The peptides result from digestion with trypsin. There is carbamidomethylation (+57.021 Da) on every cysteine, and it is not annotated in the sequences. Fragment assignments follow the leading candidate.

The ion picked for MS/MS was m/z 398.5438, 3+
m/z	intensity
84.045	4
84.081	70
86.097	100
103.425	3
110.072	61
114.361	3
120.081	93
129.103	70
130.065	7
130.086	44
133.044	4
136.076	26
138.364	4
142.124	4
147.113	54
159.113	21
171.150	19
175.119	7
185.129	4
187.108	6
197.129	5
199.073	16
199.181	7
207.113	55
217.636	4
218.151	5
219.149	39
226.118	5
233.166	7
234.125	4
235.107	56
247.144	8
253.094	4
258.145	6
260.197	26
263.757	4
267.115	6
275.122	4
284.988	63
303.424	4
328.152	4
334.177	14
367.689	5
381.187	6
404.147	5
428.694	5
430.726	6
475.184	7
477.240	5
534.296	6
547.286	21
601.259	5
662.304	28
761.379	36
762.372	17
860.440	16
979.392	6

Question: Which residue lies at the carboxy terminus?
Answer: Residue: lysine (K).

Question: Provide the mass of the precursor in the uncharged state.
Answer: With 1.00728 as the proton mass, (m/z − 1.00728) × 3 = 1192.610 Da.

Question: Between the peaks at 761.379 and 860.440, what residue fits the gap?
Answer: The step is 99.061; valine (V) has residue mass 99.068 and matches it.

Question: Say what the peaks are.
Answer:
147.11  y1 +K
547.29  y4 +DRE
662.30  y5 +N(deam)
761.38  y6 +V
381.19  y6++
860.44  y7 +V
430.73  y7++
187.11  b2 +VS
334.18  b3 +F
762.37  b7
129.10  y1-H2O
130.09  y1-NH3
258.15  y2-H2O
159.11  a2
84.05  immonium E-H2O
84.08  immonium K-NH3
120.08  immonium F

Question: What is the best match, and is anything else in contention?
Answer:
* VSFVVN(deam)DREK: 0.99

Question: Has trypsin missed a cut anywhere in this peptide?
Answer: The chain stayed uncut after R8, which makes 1.

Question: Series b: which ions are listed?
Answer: b2, b3 and b7.

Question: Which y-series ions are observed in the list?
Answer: y1, y4, y5, y6 and y7.